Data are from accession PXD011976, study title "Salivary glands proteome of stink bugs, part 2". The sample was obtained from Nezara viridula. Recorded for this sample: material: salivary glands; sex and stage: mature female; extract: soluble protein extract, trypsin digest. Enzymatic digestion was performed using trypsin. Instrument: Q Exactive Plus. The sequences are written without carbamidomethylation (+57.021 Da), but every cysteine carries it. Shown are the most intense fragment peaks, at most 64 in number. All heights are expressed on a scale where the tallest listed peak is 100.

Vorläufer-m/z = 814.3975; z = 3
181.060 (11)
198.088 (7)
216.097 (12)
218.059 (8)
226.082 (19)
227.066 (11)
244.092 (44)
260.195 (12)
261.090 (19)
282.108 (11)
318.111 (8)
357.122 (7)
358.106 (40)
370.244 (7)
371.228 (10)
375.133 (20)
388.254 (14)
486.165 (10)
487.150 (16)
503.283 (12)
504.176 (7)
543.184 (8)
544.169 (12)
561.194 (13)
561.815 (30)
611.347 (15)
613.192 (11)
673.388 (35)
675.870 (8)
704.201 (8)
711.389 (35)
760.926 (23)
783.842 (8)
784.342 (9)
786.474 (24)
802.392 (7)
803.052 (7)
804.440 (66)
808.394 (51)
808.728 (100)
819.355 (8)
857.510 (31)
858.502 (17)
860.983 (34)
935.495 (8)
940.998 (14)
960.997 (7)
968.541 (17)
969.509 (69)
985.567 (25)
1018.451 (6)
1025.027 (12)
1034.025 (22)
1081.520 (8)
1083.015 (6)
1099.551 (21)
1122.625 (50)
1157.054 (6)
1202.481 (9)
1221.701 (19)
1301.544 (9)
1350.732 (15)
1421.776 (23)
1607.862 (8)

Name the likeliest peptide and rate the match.
QDMEGCLSVAEVHQALGLDQLK [firm]

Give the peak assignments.
  216.097 a2
  218.059 internal GC
  226.082 b2-H2O
  227.066 b2-NH3
  244.092 b2
  260.195 y2
  261.090 internal ME
  318.111 internal MEG
  357.122 b3-H2O
  358.106 b3-NH3
  370.244 y3-H2O
  371.228 y3-NH3
  375.133 b3
  388.254 y3
  486.165 b4-H2O
  487.150 b4-NH3
  503.283 y4
  504.176 b4
  543.184 b5-H2O
  544.169 b5-NH3
  561.194 b5
  561.815 y10(2+)
  611.347 y11(2+)
  673.388 y6
  675.870 y12(2+)
  704.201 b6-NH3
  711.389 y13(2+)
  760.926 y14(2+)
  783.842 b14-H2O(2+)
  784.342 b14-H2O(2+)+i
  786.474 y7
  804.440 y15(2+)
  808.394 precursor-H2O(3+)
  808.728 precursor-NH3(3+)
  819.355 b15-H2O(2+)
  857.510 y8
  860.983 y16(2+)
  940.998 y17(2+)
  960.997 y18-NH3(2+)
  968.541 y9-NH3
  969.509 y18(2+)
  985.567 y9
  1018.451 b19-H2O(2+)
  1025.027 y19-H2O(2+)
  1034.025 y19(2+)
  1099.551 y20(2+)
  1122.625 y10
  1157.054 y21(2+)
  1202.481 b11-H2O
  1221.701 y11
  1301.544 b12-H2O
  1350.732 y12
  1421.776 y13
  1607.862 y15

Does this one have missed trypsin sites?
No missed sites.